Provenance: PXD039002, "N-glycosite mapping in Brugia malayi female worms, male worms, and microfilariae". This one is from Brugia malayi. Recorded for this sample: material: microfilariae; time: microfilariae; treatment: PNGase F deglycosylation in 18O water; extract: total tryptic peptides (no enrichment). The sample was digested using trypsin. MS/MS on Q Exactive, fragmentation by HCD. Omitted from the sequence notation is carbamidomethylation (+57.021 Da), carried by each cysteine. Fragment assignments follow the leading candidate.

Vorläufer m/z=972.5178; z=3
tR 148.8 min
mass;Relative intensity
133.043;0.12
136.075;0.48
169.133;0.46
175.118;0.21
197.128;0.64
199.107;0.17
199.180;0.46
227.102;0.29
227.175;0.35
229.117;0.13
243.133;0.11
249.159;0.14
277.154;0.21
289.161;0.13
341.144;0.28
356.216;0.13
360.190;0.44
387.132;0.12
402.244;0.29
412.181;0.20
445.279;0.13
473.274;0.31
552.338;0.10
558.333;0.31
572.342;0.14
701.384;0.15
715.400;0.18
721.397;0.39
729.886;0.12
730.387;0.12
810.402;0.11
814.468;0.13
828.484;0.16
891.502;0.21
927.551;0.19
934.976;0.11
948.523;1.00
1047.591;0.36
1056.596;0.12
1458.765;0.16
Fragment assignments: y1 175.118 | y2 289.161 | y3 402.244 | y5 558.333 | y6 721.397 | y8 891.502 | y9 948.523 | y10 1047.591 | y14 1458.765 | y14++ 729.886 | b2 227.175 | b3 356.216 | b5 552.338 | b6 715.400 | b7 828.484 | b8 927.551 | b9 1056.596 | a2 199.180 | int PV-CO 169.133 | int PV 197.128 | int EP-CO 199.107 | int EP 227.102 | int VE 229.117 | int LE 243.133 | int YL-CO 249.159 | int YL 277.154 | int PEN 341.144 | int PVY 360.190 | int CPE 387.132 | int PENA 412.181 | int PVYL 473.274 | int PVYLV 572.342 | int PVYLVE 701.384 | immonium C(cam) 133.043 | immonium Y 136.075 | y14++ M+1 730.387
Candidate peptides: {"LLEPVYLVEIQCPENAVGGIYGVLNR": "99%"}
Protein match: BMA-EEF-2 (bma-eef-2, A0A0H5S693)
Position in protein: 734-759
Species: Brugia malayi
Precursor neutral mass: 2914.532 Da
Residues whose order the peaks leave open: P4-V5, I10-C12, P13-A16, G19-I20, G22-V23